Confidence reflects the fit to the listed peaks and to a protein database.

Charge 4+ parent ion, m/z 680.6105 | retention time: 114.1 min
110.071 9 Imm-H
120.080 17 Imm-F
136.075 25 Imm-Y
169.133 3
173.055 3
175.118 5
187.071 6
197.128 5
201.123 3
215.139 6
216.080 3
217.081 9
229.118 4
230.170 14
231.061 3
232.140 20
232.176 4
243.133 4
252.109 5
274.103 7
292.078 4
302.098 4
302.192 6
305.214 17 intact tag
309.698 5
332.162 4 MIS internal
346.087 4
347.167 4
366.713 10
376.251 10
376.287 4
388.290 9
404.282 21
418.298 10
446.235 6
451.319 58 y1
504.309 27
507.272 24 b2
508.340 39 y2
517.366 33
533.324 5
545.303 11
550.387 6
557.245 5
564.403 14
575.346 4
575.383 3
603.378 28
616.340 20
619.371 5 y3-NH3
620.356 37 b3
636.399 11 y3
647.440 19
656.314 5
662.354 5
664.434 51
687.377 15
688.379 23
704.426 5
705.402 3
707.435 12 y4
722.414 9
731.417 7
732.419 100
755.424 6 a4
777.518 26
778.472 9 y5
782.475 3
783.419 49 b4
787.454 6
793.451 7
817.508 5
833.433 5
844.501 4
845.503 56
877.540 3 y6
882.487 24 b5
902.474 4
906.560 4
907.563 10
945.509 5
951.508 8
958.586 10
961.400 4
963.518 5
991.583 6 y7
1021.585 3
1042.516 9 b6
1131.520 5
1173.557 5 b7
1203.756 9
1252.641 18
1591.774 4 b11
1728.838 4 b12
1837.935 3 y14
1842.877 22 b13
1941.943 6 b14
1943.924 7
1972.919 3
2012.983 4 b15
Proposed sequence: [+304.2071]-SDIYVC[+57.0215]MISFAHNVAAQGK[+304.2071]
Match probability: 99%
Calculated monoisotopic mass: 2718.4119 Da | Mass error: +0.4 ppm | Intensity explained: 34% | Backbone bonds with an ion: 14 of 18 | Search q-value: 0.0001 | From protein: Rab GDP dissociation inhibitor beta (Gdi2, Q61598)
Likely co-fragmented peptide: [+304.2071]-VIFLEDDDVAAVVDGR (3+), giving y1 = 175.118, y2 = 232.140, y3 = 347.167, y4 = 446.235, b2 = 517.366, y5 = 545.303, y6 = 616.340, b3 = 664.434, y7 = 687.377, b4 = 777.518, b5 = 906.560, b6 = 1021.585, y11 = 1131.520

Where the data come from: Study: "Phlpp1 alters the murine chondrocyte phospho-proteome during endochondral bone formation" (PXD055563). The sample under study is from Mus musculus. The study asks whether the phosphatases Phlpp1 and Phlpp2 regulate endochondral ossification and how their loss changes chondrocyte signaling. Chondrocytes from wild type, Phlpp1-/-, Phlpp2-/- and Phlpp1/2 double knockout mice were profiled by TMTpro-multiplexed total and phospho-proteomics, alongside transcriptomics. Experimental condition: material: chondrocytes; extract: total protein (unenriched); fraction: 10. Enzyme used for proteolysis: trypsin. The measurements were made on Orbitrap Fusion Lumos.